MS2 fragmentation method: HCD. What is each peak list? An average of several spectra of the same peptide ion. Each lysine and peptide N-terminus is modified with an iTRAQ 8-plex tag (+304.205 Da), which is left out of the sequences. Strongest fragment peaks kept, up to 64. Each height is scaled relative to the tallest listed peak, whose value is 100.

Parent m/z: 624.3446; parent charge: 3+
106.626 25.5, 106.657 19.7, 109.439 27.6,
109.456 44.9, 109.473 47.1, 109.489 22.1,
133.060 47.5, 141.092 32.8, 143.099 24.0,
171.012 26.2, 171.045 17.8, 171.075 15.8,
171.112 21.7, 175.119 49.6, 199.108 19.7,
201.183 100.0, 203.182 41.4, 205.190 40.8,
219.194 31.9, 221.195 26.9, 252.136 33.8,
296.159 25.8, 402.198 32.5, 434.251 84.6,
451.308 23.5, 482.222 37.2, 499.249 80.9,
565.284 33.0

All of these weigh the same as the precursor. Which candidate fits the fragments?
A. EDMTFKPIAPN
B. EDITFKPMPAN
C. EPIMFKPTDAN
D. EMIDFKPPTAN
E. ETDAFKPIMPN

Answer: D

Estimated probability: 99%
Peak labels: 133.06: y1; 296.16: internal PPT; 402.20: y4; 434.25: b1; 482.22: y5-NH3; 499.25: y5; 565.28: b2